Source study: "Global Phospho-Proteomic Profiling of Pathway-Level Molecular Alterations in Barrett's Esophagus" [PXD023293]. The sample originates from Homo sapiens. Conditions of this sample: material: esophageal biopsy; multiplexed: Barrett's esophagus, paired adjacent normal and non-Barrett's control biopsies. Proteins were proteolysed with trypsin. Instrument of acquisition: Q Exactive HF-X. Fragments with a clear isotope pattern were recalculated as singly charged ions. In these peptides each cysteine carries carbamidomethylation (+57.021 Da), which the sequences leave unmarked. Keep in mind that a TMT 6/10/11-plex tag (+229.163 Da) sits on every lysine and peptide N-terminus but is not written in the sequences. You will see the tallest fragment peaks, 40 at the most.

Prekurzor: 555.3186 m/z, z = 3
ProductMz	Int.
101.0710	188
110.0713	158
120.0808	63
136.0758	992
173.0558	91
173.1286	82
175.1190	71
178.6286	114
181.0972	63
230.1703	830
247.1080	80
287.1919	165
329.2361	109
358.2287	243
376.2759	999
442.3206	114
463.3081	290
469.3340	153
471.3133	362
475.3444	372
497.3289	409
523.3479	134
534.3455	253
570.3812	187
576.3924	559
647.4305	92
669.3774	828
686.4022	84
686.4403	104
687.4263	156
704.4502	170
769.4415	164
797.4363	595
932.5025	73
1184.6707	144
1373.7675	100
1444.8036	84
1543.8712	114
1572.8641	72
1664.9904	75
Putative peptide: GPLGDQYQTVK, confident
Mass error: -0.4 ppm
Cleavages seen: 8 of 10
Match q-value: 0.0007
From protein: Laminin subunit beta-2 (LAMB2, P55268)
Location: 1704-1714
Protein's organism: Homo sapiens
Observed mass: 1662.934 Da
Residues the ladder does not order: P2-L3, G4-D5
Assigned peaks:
m/z 376.2759: y1
m/z 475.3444: y2
m/z 576.3924: y3
m/z 704.4502: y4
m/z 287.1919: b1
m/z 497.3289: b3
m/z 669.3774: b5
m/z 797.4363: b6
m/z 686.4403: y4-H2O
m/z 687.4263: y4-NH3
m/z 469.3340: a3
m/z 769.4415: a6
m/z 173.0558: GD internal
m/z 101.0710: imm. Q
m/z 136.0758: imm. Y
m/z 230.1703: cleaved tag